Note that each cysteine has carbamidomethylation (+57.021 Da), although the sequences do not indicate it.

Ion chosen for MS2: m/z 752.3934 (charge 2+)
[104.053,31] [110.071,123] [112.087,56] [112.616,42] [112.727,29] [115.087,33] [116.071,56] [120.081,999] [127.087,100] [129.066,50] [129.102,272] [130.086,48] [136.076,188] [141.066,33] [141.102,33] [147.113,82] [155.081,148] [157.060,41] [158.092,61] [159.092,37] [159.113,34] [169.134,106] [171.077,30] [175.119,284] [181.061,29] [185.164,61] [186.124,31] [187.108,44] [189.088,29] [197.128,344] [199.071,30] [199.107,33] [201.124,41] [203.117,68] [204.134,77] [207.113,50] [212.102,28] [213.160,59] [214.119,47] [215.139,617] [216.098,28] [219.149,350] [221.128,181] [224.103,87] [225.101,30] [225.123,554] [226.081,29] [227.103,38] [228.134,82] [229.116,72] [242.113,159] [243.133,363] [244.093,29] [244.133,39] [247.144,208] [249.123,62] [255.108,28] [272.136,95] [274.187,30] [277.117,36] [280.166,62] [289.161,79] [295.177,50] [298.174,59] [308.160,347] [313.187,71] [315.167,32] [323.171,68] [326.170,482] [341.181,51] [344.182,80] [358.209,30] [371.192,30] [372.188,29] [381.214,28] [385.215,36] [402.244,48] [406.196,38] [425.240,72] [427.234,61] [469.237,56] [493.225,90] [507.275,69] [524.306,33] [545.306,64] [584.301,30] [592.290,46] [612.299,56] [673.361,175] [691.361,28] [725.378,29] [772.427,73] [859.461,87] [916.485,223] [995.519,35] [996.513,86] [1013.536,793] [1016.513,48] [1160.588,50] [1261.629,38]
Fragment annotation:
175.119	y1 +R
289.161	y2 +N
402.244	y3 +I
545.306	y4 +E(+14.02)
673.361	y5 +Q
772.427	y6 +V
859.461	y7 +S
916.485	y8 +G
1013.536	y9 +P
507.275	y9++
1160.588	y10 +F
243.133	b2 +EL
344.182	b3 +T
158.092	y1-NH3
272.136	y2-NH3
385.215	y3-NH3
995.519	y9-H2O
996.513	y9-NH3
225.123	b2-H2O
326.170	b3-H2O
215.139	a2
127.087	int. PG-CO
155.081	int. PG
159.113	int. SV-CO
187.108	int. SV
221.128	int. TF-CO
224.103	int. PGS-H2O
228.134	int. VQ
242.113	int. PGS
249.123	int. TF
315.167	int. SVQ
341.181	int. PGSV
371.192	int. VQE(+14.02)
372.188	int. GSVQ
469.237	int. PGSVQ
612.299	int. PGSVQE(+14.02)
112.087	imm(R-NH3)
120.081	imm(F)
Top hit: ELTFPGSVQE(+14.02)INR (90%)
PTMs: methylation on E10; Share of listed intensity explained: 60%; Bond coverage: 11 of 12; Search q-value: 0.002; Observed mass: 1502.772 Da; Order not shown by the fragments: E1-L2

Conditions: Peptides were produced with trypsin as the protease. Ions fragmented via HCD.